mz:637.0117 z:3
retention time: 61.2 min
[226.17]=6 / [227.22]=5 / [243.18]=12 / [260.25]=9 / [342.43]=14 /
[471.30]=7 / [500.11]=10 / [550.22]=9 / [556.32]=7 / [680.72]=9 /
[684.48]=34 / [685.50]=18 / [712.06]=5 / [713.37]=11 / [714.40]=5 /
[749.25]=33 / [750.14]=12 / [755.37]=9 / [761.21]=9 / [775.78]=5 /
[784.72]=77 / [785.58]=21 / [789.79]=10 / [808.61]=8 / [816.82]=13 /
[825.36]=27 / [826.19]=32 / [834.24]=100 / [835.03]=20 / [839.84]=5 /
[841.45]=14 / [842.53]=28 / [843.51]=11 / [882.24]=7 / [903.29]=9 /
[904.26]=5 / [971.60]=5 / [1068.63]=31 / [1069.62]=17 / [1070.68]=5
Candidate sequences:
1) NQVAHYKPESAPVVEIK (0.99)
Formula: C86H137N23O26
Calculated mass: 1908.0105 Da
Error: +1.4 ppm
Share of listed intensity explained: 69%
Bond coverage: 13 of 16
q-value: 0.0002
Protein match: diguanylate cyclase (pleD, Q6MQU2)
Location: 316-332
Protein's organism: Bdellovibrio bacteriovorus
Precursor neutral mass: 1908.013 Da
Matched peaks:
b2-NH3+	226.17
b2+	243.18
y2+	260.25
y4-NH3+	471.30
b5+	550.22
y15+++	556.32
y12++	680.72
y6+	684.48
y6+ isotope	685.50
b6+	713.37
b6+ isotope	714.40
y13++	749.25
y7+	755.37
b14++	761.21
y14++	784.72
y15++	834.24
b7+	841.45
y8+	842.53
y8+ isotope	843.51
b16++	882.24
y9+	971.60
y10+	1068.63
y10+ isotope	1069.62

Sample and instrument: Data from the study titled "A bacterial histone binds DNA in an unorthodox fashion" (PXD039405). Recorded for this sample: organism: Bdellovibrio bacteriovorus; material: cells; extract: sucrose gradient top fraction (soluble cytosolic proteins); method: LTQ Orbitrap Velos, CID, 120 min stepped gradient. Digest: trypsin. Fragmentation used: CID. MS2 resolution: low (0.5 m/z tolerance).